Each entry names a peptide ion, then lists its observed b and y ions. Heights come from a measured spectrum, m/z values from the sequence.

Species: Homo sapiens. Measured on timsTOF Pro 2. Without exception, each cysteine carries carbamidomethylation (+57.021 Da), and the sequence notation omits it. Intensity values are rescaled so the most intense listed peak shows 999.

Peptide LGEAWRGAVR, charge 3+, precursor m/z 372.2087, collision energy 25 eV
274.187 (390) y2 | 345.224 (999) y3 | 402.246 (624) y4 | 408.235 (702) y7^2+ | 472.757 (187) y8^2+ | 501.267 (359) y9^2+ | 744.426 (359) y6

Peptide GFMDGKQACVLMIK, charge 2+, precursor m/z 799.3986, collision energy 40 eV
260.197 (745) y2 | 336.138 (169) b3 | 391.237 (999) y3 | 451.165 (847) b4 | 504.321 (169) y4 | 603.390 (880) y5 | 763.420 (423) y6 | 764.340 (813) b7 | 834.458 (711) y7 | 835.377 (457) b8 |
962.516 (169) y8 | 995.407 (880) b9 | 1090.611 (982) y9 | 1094.476 (863) b10 | 1147.633 (237) y10 | 1207.560 (728) b11 | 1262.660 (390) y11 | 1338.600 (186) b12 | 1393.700 (169) y12

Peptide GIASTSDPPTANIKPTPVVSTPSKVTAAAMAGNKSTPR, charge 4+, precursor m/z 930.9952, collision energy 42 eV
242.150 (462) b3 | 329.182 (712) b4 | 430.230 (312) b5 | 460.251 (500) y4 | 481.248 (412) y9^2+ | 517.262 (287) b6 | 632.289 (687) b7 | 826.394 (362) b9 | 894.475 (861) y18^2+ | 937.991 (999) y19^2+ |
961.488 (137) y9 | 1032.526 (150) y10 | 1103.563 (262) y11 | 1174.600 (137) y12 | 1184.636 (312) y24^2+ | 1275.647 (500) y13 | 1496.816 (337) y30^2+

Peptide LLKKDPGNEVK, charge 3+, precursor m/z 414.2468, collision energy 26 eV
242.186 (71) b4^2+ | 246.181 (147) y2 | 273.648 (254) y5^2+ | 375.224 (177) y3 | 483.365 (162) b4 | 489.267 (147) y4 | 507.783 (122) y9^2+ | 546.288 (51) y5 | 564.325 (390) y10^2+ | 598.392 (167) b5 |
643.341 (999) y6 | 758.368 (132) y7 | 866.509 (117) b8 | 886.463 (137) y8 | 1014.558 (132) y9

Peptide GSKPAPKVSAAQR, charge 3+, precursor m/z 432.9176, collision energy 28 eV
303.178 (175) y2 | 370.208 (75) b4 | 374.215 (82) y3 | 380.227 (254) y7^2+ | 383.235 (90) b8^2+ | 428.754 (165) y8^2+ | 441.246 (218) b5 | 445.252 (286) y4 | 464.272 (79) y9^2+ | 512.799 (208) y10^2+ |
532.284 (999) y5 | 576.846 (147) y11^2+ | 620.362 (186) y12^2+ | 631.352 (290) y6 | 666.393 (90) b7 | 759.447 (165) y7 | 856.500 (222) y8 | 927.537 (72) y9 | 1024.590 (165) y10

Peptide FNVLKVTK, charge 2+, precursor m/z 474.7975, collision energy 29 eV
248.160 (207) y2 | 262.119 (402) b2 | 347.229 (352) y3 | 361.187 (232) b3 | 474.271 (145) b4 | 475.324 (496) y4 | 588.408 (974) y5 | 687.476 (999) y6 | 801.519 (364) y7

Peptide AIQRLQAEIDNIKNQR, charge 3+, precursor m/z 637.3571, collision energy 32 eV
291.690 (421) b5^2+ | 386.725 (54) y6^2+ | 391.238 (94) b7^2+ | 417.220 (237) y3 | 444.238 (435) y7^2+ | 455.759 (134) b8^2+ | 469.288 (179) b4 | 500.780 (237) y8^2+ | 545.315 (999) y4 | 565.302 (54) y9^2+ |
569.814 (103) b10^2+ | 582.372 (224) b5 | 600.820 (103) y10^2+ | 626.836 (314) b11^2+ | 658.399 (211) y5 | 664.849 (139) y11^2+ | 710.431 (143) b6 | 772.442 (233) y6 | 781.468 (103) b7 | 863.471 (322) y14^2+ |
868.476 (121) b15^2+ | 887.469 (179) y7 | 910.510 (381) b8 | 1000.553 (175) y8 | 1023.595 (45) b9 | 1138.621 (260) b10 | 1200.633 (45) y10 | 1252.664 (49) b11

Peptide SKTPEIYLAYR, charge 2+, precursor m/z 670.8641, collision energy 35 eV
317.182 (81) b3 | 338.182 (81) y2 | 409.219 (89) y3 | 414.235 (218) b4 | 522.303 (89) y4 | 685.367 (81) y5 | 798.451 (403) y6 | 927.493 (338) y7 | 1024.546 (999) y8 | 1125.594 (411) y9

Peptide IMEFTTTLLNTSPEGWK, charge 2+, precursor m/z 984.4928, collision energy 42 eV
245.132 (396) b2 | 333.192 (723) y2 | 374.174 (362) b3 | 390.214 (500) y3 | 519.256 (482) y4 | 521.243 (706) b4 | 616.309 (982) y5 | 622.291 (482) b5 | 703.341 (964) y6 | 804.389 (172) y7 |
824.386 (172) b7 | 918.432 (551) y8 | 937.470 (344) b8 | 1031.516 (792) y9 | 1050.554 (207) b9 | 1144.600 (362) y10 | 1245.647 (362) y11 | 1265.645 (999) b11 | 1346.695 (827) y12 | 1447.743 (344) y13

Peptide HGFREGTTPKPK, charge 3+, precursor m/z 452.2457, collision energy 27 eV
195.088 (999) b2 | 244.166 (974) y2 | 342.156 (284) b3 | 342.664 (641) b6^2+ | 372.261 (542) y3 | 393.188 (296) b7^2+ | 443.712 (913) b8^2+ | 469.313 (148) y4 | 492.238 (308) b9^2+ | 498.257 (136) b4 |
556.286 (148) b10^2+ | 580.825 (469) y10^2+ | 609.336 (974) y11^2+ | 627.300 (395) b5 | 728.430 (691) y7 | 785.369 (148) b7 | 886.417 (247) b8 | 1111.564 (358) b10

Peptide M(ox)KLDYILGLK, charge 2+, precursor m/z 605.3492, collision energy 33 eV
260.197 (547) y2 | 317.218 (999) y3 | 389.222 (442) b3 | 430.302 (673) y4 | 504.249 (662) b4 | 821.477 (305) y7 | 934.561 (442) y8

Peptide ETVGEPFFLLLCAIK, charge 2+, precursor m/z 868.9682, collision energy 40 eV
231.098 (360) b2 | 260.197 (488) y2 | 330.166 (581) b3 | 387.187 (290) b4 | 491.265 (813) y4 | 516.230 (999) b5 | 604.349 (372) y5 | 717.433 (290) y6 | 760.351 (523) b7 | 830.517 (476) y7 |
977.585 (232) y8 | 1020.504 (116) b9 | 1124.654 (616) y9 | 1221.706 (697) y10 | 1407.771 (325) y12

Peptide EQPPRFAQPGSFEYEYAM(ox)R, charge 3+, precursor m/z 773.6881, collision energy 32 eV
258.108 (390) b2 | 322.154 (340) y2 | 355.161 (137) b3 | 393.191 (252) y3 | 424.684 (198) y6^2+ | 477.743 (159) b8^2+ | 526.270 (110) b9^2+ | 554.780 (247) b10^2+ | 556.255 (126) y4 | 562.740 (263) y8^2+ |
598.296 (159) b11^2+ | 606.255 (55) y9^2+ | 608.315 (401) b5 | 671.831 (115) b12^2+ | 683.293 (472) y11^2+ | 685.297 (258) y5 | 736.352 (60) b13^2+ | 747.322 (192) y12^2+ | 848.361 (252) y6 | 882.405 (165) b15^2+ |
954.479 (252) b8 | 977.403 (274) y7 | 982.952 (346) y16^2+ | 999.455 (307) b17^2+ | 1031.478 (999) y17^2+ | 1051.532 (148) b9 | 1124.472 (143) y8 | 1195.585 (55) b11 | 1211.504 (55) y9 | 1268.525 (110) y10 |
1342.654 (55) b12 | 1365.578 (494) y11